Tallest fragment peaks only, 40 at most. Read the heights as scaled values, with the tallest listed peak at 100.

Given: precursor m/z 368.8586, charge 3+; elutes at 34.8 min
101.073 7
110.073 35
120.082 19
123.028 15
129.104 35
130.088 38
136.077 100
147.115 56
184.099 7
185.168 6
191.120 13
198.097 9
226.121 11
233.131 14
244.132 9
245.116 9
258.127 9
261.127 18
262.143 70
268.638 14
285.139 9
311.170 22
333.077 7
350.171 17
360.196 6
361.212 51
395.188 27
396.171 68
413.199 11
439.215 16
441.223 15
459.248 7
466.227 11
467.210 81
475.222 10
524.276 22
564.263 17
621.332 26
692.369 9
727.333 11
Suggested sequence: QFHAPYVDK
ID confidence: high, 99%
Theoretical neutral mass: 1103.5400 Da | Precursor mass error: +12.6 ppm | Bonds covered: 6 of 8 | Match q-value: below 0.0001 | Residues the ladder does not order: Q1-H3
Peaks accounted for:
147.12 → y1+
262.14 → y2+
361.21 → y3+
524.28 → y4+
621.33 → y5+
311.17 → y5++
692.37 → y6+
413.20 → b3+
129.10 → y1-H2O+
130.09 → y1-NH3+
244.13 → y2-H2O+
245.12 → y2-NH3+
258.13 → b2-H2O+
395.19 → b3-H2O+
396.17 → b3-NH3+
198.10 → b3-H2O++
466.23 → b4-H2O+
467.21 → b4-NH3+
564.26 → b5-NH3+
727.33 → b6-NH3+
101.07 → a1+
233.13 → internal-PY-CO
261.13 → internal-PY
285.14 → internal-FH
360.20 → internal-PYV
475.22 → internal-PYVD
110.07 → Imm-H
120.08 → Imm-F
136.08 → Imm-Y

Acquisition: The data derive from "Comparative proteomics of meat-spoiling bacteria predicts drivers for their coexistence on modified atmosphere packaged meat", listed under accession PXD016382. Conditions of this sample: material: bacterial cells; medium: meat simulation medium; time: exponential growth phase. Digested with trypsin. Instrument: Q Exactive HF-X; fragmentation: HCD.